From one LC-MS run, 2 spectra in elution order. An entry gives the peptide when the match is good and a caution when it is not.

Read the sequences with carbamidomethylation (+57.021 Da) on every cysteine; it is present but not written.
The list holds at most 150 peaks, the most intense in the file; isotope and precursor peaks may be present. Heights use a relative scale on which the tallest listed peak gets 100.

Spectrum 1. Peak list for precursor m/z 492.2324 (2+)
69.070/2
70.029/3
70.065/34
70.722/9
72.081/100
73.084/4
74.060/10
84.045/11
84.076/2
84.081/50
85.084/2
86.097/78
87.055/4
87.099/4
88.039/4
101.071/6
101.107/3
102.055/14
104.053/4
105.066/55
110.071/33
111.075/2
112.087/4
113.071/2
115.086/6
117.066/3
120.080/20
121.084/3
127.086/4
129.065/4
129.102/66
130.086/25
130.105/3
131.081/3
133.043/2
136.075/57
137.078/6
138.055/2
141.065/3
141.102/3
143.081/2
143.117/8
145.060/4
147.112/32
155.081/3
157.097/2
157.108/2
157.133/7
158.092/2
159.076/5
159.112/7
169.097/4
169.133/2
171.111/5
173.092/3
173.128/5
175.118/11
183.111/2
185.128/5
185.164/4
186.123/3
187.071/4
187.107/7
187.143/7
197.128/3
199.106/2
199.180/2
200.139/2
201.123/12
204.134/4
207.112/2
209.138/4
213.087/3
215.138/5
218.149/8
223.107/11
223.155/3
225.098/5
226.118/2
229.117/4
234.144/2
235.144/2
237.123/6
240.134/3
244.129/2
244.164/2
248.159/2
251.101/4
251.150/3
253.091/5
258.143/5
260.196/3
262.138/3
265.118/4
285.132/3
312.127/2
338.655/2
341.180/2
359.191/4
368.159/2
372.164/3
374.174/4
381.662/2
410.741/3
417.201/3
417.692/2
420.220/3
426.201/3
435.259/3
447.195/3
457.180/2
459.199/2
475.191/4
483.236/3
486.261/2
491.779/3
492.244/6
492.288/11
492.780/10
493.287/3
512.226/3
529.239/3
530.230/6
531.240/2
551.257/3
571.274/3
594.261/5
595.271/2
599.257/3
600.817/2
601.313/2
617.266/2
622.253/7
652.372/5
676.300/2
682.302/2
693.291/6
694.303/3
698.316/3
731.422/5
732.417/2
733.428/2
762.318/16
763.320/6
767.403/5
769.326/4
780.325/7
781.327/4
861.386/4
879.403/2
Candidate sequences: not identified

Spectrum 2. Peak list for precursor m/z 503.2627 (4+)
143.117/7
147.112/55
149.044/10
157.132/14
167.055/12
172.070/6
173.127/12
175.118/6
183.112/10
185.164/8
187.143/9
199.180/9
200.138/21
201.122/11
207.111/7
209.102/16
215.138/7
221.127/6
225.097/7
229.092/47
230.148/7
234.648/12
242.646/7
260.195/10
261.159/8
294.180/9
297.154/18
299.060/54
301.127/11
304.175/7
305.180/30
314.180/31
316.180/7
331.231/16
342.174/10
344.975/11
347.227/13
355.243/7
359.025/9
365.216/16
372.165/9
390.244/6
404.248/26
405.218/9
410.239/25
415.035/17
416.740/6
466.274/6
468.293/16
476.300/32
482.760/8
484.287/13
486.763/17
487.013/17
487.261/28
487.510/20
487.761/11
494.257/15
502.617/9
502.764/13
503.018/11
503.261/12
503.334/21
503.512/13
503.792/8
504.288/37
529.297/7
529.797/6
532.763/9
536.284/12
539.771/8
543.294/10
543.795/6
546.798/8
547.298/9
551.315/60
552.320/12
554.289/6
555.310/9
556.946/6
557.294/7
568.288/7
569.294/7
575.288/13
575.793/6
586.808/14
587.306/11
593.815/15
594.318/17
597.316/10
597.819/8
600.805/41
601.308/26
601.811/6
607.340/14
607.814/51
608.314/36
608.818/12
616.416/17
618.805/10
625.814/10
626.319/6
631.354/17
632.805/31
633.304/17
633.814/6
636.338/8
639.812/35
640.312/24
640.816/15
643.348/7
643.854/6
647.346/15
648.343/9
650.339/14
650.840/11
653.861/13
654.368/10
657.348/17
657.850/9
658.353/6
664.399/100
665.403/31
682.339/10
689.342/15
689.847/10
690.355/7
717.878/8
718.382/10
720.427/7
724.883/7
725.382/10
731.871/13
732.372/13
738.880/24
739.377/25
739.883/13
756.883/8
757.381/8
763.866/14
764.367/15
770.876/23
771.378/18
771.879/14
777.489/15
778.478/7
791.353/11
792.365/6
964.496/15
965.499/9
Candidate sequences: unassigned

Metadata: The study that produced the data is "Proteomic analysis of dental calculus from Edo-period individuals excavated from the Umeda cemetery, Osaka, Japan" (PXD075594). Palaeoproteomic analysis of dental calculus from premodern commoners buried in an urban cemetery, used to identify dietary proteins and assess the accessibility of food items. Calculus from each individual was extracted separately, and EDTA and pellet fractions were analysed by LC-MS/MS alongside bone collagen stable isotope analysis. Experimental condition: organism: Homo sapiens; material: dental calculus (archaeological). Peptides were produced with trypsin as the protease. Measured on Q Exactive Plus (HCD).